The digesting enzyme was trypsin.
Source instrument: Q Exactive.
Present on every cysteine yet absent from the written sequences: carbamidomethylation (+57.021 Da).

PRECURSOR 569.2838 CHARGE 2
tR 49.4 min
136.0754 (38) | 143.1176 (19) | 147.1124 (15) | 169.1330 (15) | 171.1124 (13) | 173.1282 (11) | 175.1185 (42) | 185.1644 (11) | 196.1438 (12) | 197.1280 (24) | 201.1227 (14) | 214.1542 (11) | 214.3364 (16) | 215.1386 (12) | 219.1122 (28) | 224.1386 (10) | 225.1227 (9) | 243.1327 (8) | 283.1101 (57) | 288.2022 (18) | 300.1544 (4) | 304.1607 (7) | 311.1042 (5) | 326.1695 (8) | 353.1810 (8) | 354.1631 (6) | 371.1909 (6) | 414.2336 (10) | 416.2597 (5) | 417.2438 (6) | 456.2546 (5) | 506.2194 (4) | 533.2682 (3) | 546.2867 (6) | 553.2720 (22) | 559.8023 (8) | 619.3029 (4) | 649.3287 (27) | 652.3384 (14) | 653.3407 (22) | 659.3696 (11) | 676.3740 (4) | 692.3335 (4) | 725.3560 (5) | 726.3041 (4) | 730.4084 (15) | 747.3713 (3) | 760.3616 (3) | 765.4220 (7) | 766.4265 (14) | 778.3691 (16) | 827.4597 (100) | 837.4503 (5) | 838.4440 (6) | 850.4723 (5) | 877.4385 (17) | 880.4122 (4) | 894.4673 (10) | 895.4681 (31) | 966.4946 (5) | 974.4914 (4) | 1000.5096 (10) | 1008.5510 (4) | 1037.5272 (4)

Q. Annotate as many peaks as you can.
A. imm Y (136.0754) | y1 (175.1185) | a2 (283.1101) | y2 (288.2022) | b2 (311.1042) | y7++ (414.2336) | y3 (417.2438) | y4 (546.2867) | y5 (659.3696) | y6 (730.4084) | y7 (827.4597)

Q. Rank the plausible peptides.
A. {"M(+15.99)YPAIEEIR": "99%"}

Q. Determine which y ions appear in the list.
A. y1, y2, y3, y4, y5, y6 and y7.

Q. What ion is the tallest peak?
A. Ion y7 is the peak at m/z 827.4597: the last 7 residues (PAIEEIR), charge 1+.